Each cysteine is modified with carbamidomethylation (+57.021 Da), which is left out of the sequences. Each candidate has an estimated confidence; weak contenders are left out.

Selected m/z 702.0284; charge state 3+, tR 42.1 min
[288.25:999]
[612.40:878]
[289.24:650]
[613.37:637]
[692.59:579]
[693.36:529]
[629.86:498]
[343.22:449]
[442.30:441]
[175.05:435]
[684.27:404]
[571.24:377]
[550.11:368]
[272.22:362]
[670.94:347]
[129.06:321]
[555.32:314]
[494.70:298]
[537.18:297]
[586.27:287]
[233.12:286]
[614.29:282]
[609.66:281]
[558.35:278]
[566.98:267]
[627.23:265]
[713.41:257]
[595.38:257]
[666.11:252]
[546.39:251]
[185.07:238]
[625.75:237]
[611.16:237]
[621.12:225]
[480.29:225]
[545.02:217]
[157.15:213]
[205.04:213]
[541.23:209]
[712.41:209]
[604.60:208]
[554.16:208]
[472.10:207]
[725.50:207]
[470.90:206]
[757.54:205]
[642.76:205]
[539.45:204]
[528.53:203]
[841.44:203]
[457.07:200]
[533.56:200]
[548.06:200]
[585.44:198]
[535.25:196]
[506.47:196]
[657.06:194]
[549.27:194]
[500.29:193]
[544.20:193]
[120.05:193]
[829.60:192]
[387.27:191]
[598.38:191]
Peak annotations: 175.05 (y1 +R); 272.22 (y2 +P); 343.22 (y3 +A); 442.30 (y4 +V); 555.32 (y5 +L); 612.40 (y6 +G); 713.41 (b7); 841.44 (b8 +Q); 566.98 (b11^2 +M[Oxidation]GS); 157.15 (y1-18); 595.38 (y6-17)
Candidates, best first:
1. KVADAEVQM[Oxidation]GSSSSVGLVAPR (0.99)
Monoisotopic mass: 2103.0630 Da; Precursor error: +0.2 ppm; Precursor neutral mass: 2103.063 Da

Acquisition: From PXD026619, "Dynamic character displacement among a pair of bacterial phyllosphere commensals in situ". Species listed for the study: Rhizobium sp. Leaf68 and Sphingomonas sp. Leaf257. Proteins were subjected to digestion with trypsin. For these measurements the instrument was Orbitrap Fusion and fragmentation was done by HCD. MS2 resolution: low (0.5 m/z tolerance).